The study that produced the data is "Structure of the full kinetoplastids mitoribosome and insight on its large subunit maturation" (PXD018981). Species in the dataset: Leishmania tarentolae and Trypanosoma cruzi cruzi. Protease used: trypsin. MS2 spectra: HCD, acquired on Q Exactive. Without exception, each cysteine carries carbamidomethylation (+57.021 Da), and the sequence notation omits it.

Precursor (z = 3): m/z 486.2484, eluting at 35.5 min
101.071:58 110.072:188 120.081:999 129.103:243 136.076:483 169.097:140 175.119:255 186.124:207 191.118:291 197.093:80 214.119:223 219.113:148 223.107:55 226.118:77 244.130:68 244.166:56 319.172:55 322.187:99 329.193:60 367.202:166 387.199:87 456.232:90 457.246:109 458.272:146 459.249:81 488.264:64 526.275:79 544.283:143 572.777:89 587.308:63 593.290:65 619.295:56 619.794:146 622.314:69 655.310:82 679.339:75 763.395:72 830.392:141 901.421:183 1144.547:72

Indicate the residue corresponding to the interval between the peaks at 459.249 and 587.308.
Subtraction gives 128.059, which matches the residue mass of glutamine (Q) (128.059).

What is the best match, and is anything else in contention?
VNVDKANEQHFR
Reliability: secure, 99%

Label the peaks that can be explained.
[(101.07, "imm Q"), (110.07, "imm H"), (120.08, "imm F"), (175.12, "y1"), (186.12, "a2"), (197.09, "b2-NH3"), (214.12, "b2"), (244.13, "int DK"), (322.19, "y2"), (459.25, "y3"), (572.78, "y9++"), (587.31, "y4"), (622.31, "y10++"), (679.34, "y11++"), (830.39, "y6"), (901.42, "y7"), (1144.55, "y9")]

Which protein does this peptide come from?
RESC1/2 CYTH-like domain-containing protein (LtaPh_3329700, A0A640KR83, Leishmania tarentolae), residues 254 to 265.

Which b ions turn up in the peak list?
b2.

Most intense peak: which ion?
The peak at m/z 120.081 belongs to imm F, i.e. the immonium ion of phenylalanine.

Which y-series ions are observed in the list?
y1, y2, y3, y4, y6, y7, y9, y10 and y11.